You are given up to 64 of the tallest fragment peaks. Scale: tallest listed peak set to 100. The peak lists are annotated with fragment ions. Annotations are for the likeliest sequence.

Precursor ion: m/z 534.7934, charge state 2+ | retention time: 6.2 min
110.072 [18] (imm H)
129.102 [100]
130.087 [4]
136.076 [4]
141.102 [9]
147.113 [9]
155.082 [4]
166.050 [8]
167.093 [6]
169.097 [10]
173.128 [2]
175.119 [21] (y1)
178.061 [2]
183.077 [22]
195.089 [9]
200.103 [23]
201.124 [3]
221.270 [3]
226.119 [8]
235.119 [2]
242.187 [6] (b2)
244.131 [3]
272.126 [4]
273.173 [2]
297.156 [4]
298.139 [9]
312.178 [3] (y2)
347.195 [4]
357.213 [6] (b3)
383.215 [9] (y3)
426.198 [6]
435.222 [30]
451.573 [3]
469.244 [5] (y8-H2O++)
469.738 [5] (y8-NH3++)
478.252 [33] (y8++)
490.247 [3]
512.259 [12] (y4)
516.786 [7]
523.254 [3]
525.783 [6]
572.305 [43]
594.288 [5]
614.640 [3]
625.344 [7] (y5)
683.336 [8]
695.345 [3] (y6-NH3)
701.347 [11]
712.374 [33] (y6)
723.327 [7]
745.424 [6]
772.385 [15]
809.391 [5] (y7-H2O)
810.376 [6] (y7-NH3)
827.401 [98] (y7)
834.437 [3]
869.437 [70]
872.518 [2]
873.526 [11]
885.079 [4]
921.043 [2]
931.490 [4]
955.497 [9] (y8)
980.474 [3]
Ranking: {"IKDSIEAHR": "99%"}
PTMs: none | Monoisotopic mass: 1067.5724 Da | Precursor error: -0.1 ppm | Cleavages seen: 8 of 8 | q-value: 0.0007 | Observed mass: 1067.572 Da | Peptide ends: one end was not made by the enzyme | Order taken from the database: none

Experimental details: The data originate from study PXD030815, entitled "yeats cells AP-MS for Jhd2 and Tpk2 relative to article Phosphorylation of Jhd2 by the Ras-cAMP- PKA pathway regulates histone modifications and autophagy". The sample material stems from Saccharomyces cerevisiae. Experimental condition: material: affinity-purified protein complexes from cell lysate; medium: YPD rich medium; time: grown to OD600 1.0; extract: anti-FLAG or IgG bead affinity purification, on-bead trypsin digest. Digest: trypsin. Measured on Q Exactive HF (HCD).